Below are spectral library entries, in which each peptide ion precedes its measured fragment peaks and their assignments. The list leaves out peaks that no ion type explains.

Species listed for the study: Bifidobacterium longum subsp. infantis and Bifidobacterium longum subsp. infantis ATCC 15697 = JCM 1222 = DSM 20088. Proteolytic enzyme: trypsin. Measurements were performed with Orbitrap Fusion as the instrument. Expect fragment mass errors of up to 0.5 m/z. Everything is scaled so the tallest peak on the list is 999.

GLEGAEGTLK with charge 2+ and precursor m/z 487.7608
143.16: 101 = a2
147.13: 17 = y1
171.08: 249 = b2
260.23: 38 = y2
300.18: 158 = b3
357.19: 40 = b4
361.26: 36 = y3
393.75: 216 = y8-H2O++
402.73: 514 = y8++
410.27: 20 = b5-H2O
418.35: 241 = y4
419.28: 52 = y4 13C
428.22: 153 = b5
429.22: 34 = b5 13C
478.82: 312 = p-H2O++
539.27: 29 = b6-H2O
547.35: 260 = y5
548.31: 56 = y5 13C
557.28: 108 = b6
558.24: 29 = b6 13C
614.26: 27 = b7
618.38: 130 = y6
619.40: 38 = y6 13C
675.42: 999 = y7
676.41: 345 = y7 13C
697.39: 21 = b8-H2O
715.39: 28 = b8
786.45: 45 = y8-H2O
804.49: 859 = y8
810.41: 37 = b9-H2O
828.49: 63 = b9
829.40: 31 = b9 13C
Estimated probability: 0.99

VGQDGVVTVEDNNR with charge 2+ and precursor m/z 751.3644
272.15: 30 = y2-NH3
383.18: 37 = b4-NH3
400.20: 113 = b4
403.23: 133 = y3
439.25: 31 = b5-H2O
518.25: 209 = y4
519.18: 36 = y4 13C
528.28: 48 = a6
538.31: 72 = b6-H2O
539.27: 122 = b6-NH3
540.32: 36 = b6-NH3 13C
556.30: 168 = b6
557.27: 37 = b6 13C
627.37: 31 = a7
637.33: 50 = b7-H2O
638.33: 123 = b7-NH3
639.28: 30 = b7-NH3 13C
647.33: 482 = y5
648.29: 99 = y5 13C
655.37: 222 = b7
673.39: 60 = y12++
701.89: 29 = y13++
729.36: 35 = y6-NH3
738.44: 68 = b8-H2O
742.38: 114 = p-H2O++
746.39: 54 = y6
837.50: 127 = b9-H2O
847.43: 882 = y7
855.52: 120 = b9
856.50: 29 = b9 13C
946.52: 999 = y8
947.55: 402 = y8 13C
966.52: 30 = b10-H2O
984.53: 51 = b10
985.53: 31 = b10 13C
1045.59: 82 = y9
1046.59: 42 = y9 13C
1099.56: 51 = b11
1100.58: 36 = b11 13C
1102.65: 299 = y10
1103.56: 126 = y10 13C
1217.65: 106 = y11
1218.63: 37 = y11 13C
Estimated probability: 0.99

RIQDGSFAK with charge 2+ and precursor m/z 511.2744
147.12: 43 = y1
200.17: 50 = y2-H2O
218.17: 160 = y2
253.20: 34 = b2-NH3
365.25: 116 = y3
381.28: 72 = b3-NH3
398.29: 179 = b3
399.25: 27 = b3 13C
424.32: 101 = y8-H2O++
452.29: 39 = y4
491.31: 278 = y5-H2O
496.31: 220 = b4-NH3
497.30: 31 = b4-NH3 13C
502.30: 217 = p-H2O++
570.33: 47 = b5
624.34: 48 = y6
639.38: 111 = b6-H2O
657.38: 261 = b6
658.39: 76 = b6 13C
776.45: 90 = a7
787.43: 34 = b7-NH3
804.47: 580 = b7
805.44: 286 = b7 13C
847.51: 104 = y8-H2O or a8
858.47: 54 = b8-NH3
859.47: 30 = b8-NH3 13C
865.56: 55 = y8
875.51: 999 = b8
876.48: 480 = b8 13C
Estimated probability: 0.99

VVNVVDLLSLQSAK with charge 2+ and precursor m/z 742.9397
305.33: 187 = y3
313.32: 115 = b3
384.43: 66 = a4
412.27: 102 = b4
433.39: 192 = y4
511.43: 133 = b5
546.50: 224 = y5
616.40: 57 = y6-NH3
626.51: 77 = b6
633.53: 999 = y6
634.49: 264 = y6 13C
722.55: 104 = b7-NH3
835.67: 181 = b8-NH3
836.61: 66 = b8-NH3 13C
852.66: 640 = b8
853.65: 270 = b8 13C
859.66: 124 = y8
921.65: 100 = b9-H2O
939.67: 130 = b9
940.70: 60 = b9 13C
974.71: 494 = y9
975.71: 230 = y9 13C
1034.72: 253 = b10-H2O
1035.66: 147 = b10-H2O 13C
1052.67: 108 = b10
1053.74: 55 = b10 13C
1073.75: 490 = y10
1074.70: 207 = y10 13C
1172.78: 52 = y11
1180.77: 163 = b11
1181.75: 114 = b11 13C
1267.81: 49 = b12
1286.80: 123 = y12
1287.80: 64 = y12 13C
Estimated probability: 0.99